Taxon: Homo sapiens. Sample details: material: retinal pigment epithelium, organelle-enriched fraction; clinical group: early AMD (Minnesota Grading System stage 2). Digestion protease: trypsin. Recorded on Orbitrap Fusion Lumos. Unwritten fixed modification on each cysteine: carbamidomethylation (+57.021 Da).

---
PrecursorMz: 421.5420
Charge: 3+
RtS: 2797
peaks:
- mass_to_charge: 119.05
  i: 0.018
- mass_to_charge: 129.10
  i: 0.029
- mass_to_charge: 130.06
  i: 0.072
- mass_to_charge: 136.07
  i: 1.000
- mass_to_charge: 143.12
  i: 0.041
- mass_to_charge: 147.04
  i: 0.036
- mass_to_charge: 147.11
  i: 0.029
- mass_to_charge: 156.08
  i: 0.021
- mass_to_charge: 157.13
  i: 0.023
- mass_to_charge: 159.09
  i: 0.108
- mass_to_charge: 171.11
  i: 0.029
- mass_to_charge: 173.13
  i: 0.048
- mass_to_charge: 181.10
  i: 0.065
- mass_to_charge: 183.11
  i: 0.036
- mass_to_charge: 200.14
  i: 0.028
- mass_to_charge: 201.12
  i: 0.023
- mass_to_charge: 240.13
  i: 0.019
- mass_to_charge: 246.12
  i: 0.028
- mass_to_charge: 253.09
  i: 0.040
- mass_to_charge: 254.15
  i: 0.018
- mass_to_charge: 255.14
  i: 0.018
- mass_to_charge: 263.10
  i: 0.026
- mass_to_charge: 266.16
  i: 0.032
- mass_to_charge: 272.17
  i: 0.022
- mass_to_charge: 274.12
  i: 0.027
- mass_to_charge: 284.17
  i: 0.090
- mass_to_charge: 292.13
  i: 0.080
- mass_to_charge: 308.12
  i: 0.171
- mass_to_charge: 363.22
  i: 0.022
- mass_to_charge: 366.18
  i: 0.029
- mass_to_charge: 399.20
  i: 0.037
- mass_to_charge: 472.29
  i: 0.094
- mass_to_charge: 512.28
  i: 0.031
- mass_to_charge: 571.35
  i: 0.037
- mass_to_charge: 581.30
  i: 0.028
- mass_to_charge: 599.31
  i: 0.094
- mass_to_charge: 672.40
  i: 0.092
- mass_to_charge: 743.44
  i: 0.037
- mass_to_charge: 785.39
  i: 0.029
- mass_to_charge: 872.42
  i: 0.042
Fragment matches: 147.11 (y1 +K) | 284.17 (y2 +H) | 399.20 (y3 +D) | 512.28 (y4 +L) | 599.31 (y5 +S) | 785.39 (y6 +W) | 872.42 (y7 +S) | 292.13 (b2 +YQ) | 129.10 (y1-H2O) | 266.16 (y2-H2O) | 581.30 (y5-H2O) | 274.12 (b2-H2O) | 173.13 (int. SL-CO) | 183.11 (int. SL-H2O) | 201.12 (int. SL) | 253.09 (int. DH) | 366.18 (int. LDH) | 136.07 (imm(Y)) | 159.09 (imm(W))
Plausible peptides:
#1 YQVSWSLDHK (0.99)
Modified residues: none
Calculated mass: 1261.6091 Da
Precursor error: -3.9 ppm
Cleavages seen: 8 of 9
Protein match: Translocon-associated protein subunit delta (SSR4, P51571)
Residues: 86-95
Observed mass: 1261.604 Da